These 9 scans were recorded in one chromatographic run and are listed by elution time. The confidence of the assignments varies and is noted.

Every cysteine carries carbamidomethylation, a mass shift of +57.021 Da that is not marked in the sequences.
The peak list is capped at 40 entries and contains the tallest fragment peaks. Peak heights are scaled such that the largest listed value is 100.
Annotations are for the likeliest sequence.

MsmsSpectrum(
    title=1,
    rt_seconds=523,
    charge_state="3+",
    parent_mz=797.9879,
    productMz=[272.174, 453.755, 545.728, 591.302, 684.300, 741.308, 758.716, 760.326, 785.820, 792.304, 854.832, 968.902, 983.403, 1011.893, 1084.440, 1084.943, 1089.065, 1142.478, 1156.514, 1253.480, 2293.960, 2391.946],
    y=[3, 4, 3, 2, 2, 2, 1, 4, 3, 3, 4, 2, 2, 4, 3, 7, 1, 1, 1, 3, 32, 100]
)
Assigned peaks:
m/z 272.174: y2 +PR
m/z 1253.480: y11
m/z 854.832: y16 2+
m/z 983.403: y19 2+ +ASV
m/z 1084.440: y21 2+ +SD
m/z 684.300: b7
m/z 741.308: b8 +G
m/z 1011.893: b21-H3PO4 2+
m/z 792.304: prec-NH3 3+
m/z 2391.946: prec
m/z 1084.943: y21 2+ isotope
Best hit: SHSDASVGSHSSTESEHGSSS[Phospho]PR (confidence 50%); SHSDASVGSHSSTESEHGS[Phospho]SSPR (confidence 15%); SHSDASVGSHSSTES[Phospho]EHGSSSPR (confidence 10%); SHSDASVGSHSSTESEHGSS[Phospho]SPR (confidence 10%)
The peaks do not settle the modification site.
Species: Homo sapiens

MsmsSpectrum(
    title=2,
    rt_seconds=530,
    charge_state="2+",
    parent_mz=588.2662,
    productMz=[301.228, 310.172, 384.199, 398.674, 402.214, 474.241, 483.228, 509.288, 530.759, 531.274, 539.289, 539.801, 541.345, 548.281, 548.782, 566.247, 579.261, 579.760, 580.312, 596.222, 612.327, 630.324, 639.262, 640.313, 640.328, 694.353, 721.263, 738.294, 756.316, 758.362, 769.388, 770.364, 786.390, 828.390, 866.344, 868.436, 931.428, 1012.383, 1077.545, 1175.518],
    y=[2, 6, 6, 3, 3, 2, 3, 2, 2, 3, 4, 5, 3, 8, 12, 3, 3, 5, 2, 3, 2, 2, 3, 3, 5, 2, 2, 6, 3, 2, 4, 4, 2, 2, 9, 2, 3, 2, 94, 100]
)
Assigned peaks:
m/z 310.172: y2 +YK
m/z 580.312: y5 +AAQ
m/z 694.353: y6 +N
m/z 596.222: b5
m/z 738.294: b7 +AA
m/z 866.344: b8 +Q
m/z 384.199: b4-H3PO4
m/z 640.313: b7-H3PO4
m/z 721.263: b7-NH3
m/z 931.428: b9-H3PO4
m/z 1012.383: b9-NH3
m/z 579.261: prec-H2O 2+
m/z 579.760: prec-NH3 2+
m/z 1175.518: prec
Best hit: RTGS[Phospho]NAAQYK (confidence 70%); RT[Phospho]GSNAAQYK (confidence 30%)
The peaks do not settle the modification site.
Species: Homo sapiens

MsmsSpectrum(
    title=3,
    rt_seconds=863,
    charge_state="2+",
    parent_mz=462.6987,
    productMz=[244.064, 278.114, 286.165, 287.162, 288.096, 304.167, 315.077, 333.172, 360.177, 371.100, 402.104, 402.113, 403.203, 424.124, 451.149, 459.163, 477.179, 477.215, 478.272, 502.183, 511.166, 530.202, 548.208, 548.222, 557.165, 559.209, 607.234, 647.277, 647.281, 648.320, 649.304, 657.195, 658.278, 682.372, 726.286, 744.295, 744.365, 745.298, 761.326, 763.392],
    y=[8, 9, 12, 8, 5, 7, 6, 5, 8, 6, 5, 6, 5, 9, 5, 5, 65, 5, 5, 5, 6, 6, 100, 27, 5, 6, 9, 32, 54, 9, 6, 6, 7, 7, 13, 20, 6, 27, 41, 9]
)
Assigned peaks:
m/z 477.179: y3 +Y[Phospho]SK
m/z 548.208: y4 +A
m/z 647.281: y5 +V
m/z 761.326: y6 +N
m/z 278.114: b2 +YN
m/z 459.163: y3-H2O
m/z 530.202: y4-H2O
m/z 744.295: y6-NH3
m/z 315.077: internal AY[Phospho]
m/z 402.104: internal AY[Phospho]S
Best hit: YNVAY[Phospho]SK (confidence 99%)
Elemental formula: C39H58N9O15P
Share of listed intensity explained: 53%
Bonds covered: 4 of 6
Species: Homo sapiens

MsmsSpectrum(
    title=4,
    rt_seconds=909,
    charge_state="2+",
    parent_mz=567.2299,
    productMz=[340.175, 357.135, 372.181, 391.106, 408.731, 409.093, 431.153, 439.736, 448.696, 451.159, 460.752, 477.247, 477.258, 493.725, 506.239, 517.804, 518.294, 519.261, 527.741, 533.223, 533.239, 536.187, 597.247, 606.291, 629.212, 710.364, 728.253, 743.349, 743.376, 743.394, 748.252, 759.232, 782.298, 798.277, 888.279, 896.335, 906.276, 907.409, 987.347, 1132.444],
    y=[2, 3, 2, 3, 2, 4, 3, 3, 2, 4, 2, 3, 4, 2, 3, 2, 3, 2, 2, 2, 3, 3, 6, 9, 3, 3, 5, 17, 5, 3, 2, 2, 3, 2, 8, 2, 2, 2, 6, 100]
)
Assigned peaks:
m/z 477.247: y4
m/z 606.291: y5 +E
m/z 743.349: y6 +H
m/z 372.181: y6 2+
m/z 391.106: b2 +FY[Phospho]
m/z 728.253: b5 +HEA
m/z 888.279: b6 +C
m/z 987.347: b7 +V
Best hit: FY[Phospho]HEACVK (confidence 99%)
Elemental formula: C48H69N12O16PS
Share of listed intensity explained: 23%
Bonds covered: 6 of 7
Species: Homo sapiens

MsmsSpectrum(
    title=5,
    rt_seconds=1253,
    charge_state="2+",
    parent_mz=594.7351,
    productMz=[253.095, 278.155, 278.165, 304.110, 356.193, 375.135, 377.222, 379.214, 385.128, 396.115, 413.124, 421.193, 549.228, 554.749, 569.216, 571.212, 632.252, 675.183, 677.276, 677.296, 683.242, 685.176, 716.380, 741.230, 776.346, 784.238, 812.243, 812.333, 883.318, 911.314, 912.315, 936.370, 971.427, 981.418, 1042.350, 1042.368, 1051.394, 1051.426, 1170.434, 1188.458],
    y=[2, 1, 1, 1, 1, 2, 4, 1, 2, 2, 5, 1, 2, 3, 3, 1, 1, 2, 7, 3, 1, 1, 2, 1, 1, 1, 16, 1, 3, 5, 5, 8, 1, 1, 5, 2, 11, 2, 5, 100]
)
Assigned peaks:
m/z 278.155: y2 +MK
m/z 377.222: y3 +V
m/z 677.276: y5 +GY[Phospho]
m/z 776.346: y6 +V
m/z 936.370: y7 +C
m/z 1051.394: y8 +D
m/z 253.095: b2 +HD
m/z 413.124: b3 +C
m/z 569.216: b5 +VG
m/z 812.243: b6 +Y[Phospho]
m/z 911.314: b7 +V
m/z 1042.350: b8 +M
m/z 385.128: a3
m/z 883.318: a7
m/z 1188.458: prec
m/z 375.135: internal DCV
m/z 912.315: b7 isotope
Best hit: HDCVGY[Phospho]VMK (confidence 99%)
Elemental formula: C47H74N13O17PS2
Share of listed intensity explained: 82%
Bonds covered: 8 of 8
Species: Homo sapiens

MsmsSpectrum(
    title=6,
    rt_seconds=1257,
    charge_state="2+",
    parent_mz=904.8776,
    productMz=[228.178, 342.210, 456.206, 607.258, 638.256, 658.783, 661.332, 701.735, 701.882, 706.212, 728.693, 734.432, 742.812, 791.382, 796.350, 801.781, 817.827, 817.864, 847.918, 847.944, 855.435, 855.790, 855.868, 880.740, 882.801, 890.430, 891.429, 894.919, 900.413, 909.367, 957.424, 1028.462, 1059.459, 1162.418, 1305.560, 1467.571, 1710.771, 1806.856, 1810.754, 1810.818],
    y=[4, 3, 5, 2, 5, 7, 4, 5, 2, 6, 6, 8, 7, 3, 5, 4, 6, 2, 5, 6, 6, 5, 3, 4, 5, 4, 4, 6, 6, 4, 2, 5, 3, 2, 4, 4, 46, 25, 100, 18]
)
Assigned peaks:
m/z 890.430: y7
m/z 1467.571: y11
m/z 1162.418: b9
Best hit: ILDY[Phospho]SCSQDRDTQK (confidence 25%); ILDYSCS[Phospho]QDRDTQK (confidence 20%); ILDYS[Phospho]CSQDRDTQK (confidence 10%)
The peaks do not settle the modification site.

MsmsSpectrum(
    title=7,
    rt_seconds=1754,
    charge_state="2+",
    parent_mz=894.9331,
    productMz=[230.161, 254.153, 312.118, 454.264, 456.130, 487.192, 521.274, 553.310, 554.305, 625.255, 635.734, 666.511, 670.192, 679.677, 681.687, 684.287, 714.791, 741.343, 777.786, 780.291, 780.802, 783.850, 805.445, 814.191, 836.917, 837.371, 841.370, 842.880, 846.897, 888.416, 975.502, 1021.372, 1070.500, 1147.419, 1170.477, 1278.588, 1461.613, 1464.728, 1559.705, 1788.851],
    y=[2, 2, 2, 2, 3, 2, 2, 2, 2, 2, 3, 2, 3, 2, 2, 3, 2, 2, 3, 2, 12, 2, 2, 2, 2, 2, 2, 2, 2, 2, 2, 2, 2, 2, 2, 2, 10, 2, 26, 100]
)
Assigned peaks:
m/z 487.192: y3 +Y[Phospho]PK
m/z 1559.705: y13
m/z 888.416: b8
m/z 684.287: y5-NH3
m/z 1070.500: b10-H2O
m/z 1788.851: prec
Best hit: TKPPEGYDTVTLY[Phospho]PK (confidence 60%)

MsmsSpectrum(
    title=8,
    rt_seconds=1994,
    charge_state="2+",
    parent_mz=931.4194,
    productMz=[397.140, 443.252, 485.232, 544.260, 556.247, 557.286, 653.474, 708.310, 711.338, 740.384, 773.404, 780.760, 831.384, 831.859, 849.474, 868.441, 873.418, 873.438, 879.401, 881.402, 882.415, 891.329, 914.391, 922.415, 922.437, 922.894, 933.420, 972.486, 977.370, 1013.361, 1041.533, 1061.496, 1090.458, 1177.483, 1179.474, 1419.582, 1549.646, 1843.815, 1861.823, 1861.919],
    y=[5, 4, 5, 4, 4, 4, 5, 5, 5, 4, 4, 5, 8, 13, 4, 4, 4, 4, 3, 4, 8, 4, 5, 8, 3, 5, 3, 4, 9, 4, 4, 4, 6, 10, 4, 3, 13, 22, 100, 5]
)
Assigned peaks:
m/z 556.247: y4
m/z 977.370: y8
m/z 1090.458: y9 +L
m/z 1177.483: y10 +S
m/z 1419.582: y12 +NQ
m/z 443.252: b4
m/z 557.286: b5 +N
m/z 972.486: b9
m/z 879.401: y8-H3PO4
m/z 868.441: b8-NH3
m/z 1041.533: b10-H2O
m/z 882.415: prec-H3PO4 2+
m/z 922.415: prec-H2O 2+
m/z 922.894: prec-NH3 2+
m/z 1861.823: prec
Best hit: SLLENQSLSSSCES[Phospho]LK (confidence 45%); SLLENQSLSSS[Phospho]CESLK (confidence 15%); SLLENQSLSS[Phospho]SCESLK (confidence 15%); SLLENQSLS[Phospho]SSCESLK (confidence 10%)
The peaks do not settle the modification site.
Species: Homo sapiens

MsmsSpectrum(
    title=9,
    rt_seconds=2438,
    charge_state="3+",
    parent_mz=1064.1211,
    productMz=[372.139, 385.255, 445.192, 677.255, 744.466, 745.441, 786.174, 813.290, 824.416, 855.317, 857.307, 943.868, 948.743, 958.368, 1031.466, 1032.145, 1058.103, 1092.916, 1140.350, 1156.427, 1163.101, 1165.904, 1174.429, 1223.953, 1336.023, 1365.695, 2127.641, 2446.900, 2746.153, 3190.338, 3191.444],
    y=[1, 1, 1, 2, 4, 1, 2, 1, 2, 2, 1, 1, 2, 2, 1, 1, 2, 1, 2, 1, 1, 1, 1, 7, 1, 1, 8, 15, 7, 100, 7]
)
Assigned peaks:
m/z 385.255: y3 +PLR
m/z 2746.153: y24
m/z 445.192: b4
m/z 1174.429: b21 2+
m/z 2446.900: b22 +V
m/z 1223.953: b22 2+
m/z 1165.904: b21-NH3 2+
m/z 1031.466: prec-H3PO4 3+
m/z 1058.103: prec-H2O 3+
m/z 3190.338: prec
Best hit: TDEVPAGGSRSEAEDEDDEDY[Phospho]VPYVPLR (confidence 55%)

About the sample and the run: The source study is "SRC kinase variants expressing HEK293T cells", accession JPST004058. The specimen is from Homo sapiens. Recorded for this sample: strain: HEK293T; material: cell lysate; extract: TiO2 phosphopeptide enrichment. Cleavage enzyme: trypsin.